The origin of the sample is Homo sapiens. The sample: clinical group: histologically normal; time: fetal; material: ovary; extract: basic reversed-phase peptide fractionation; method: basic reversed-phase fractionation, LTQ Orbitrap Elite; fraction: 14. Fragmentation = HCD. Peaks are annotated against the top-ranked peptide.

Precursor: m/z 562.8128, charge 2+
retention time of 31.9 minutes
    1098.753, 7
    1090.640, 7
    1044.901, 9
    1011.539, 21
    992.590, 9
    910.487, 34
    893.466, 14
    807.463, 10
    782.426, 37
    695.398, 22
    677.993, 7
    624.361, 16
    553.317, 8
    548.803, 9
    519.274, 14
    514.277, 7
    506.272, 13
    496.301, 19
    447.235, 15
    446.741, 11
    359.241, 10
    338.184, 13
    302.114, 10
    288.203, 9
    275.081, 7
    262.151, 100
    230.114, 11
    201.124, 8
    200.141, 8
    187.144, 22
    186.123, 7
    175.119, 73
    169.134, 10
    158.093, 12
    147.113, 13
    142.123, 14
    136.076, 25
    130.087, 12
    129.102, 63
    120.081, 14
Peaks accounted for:
m/z 175.119: y1
m/z 288.203: y2
m/z 359.241: y3
m/z 496.301: y4
m/z 624.361: y5
m/z 695.398: y6
m/z 782.426: y7
m/z 910.487: y8
m/z 1011.539: y9
m/z 506.272: y9²⁺
m/z 158.093: y1-NH3
m/z 893.466: y8-NH3
m/z 446.741: y8-H2O²⁺
m/z 447.235: y8-NH3²⁺
m/z 187.144: a2
m/z 230.114: int. TQ
Assignment: ITQSAQHALR
Assignment confidence: 99%
Mods: none
Formula: C47H81N17O15
Intensity explained: 47%
Cleavages seen: 9 of 9
Protein match: Interleukin enhancer-binding factor 3 (ILF3, Q12906)
Protein positions: 314-323
Measured neutral mass: 1123.611 Da
Stretches of unproven order: none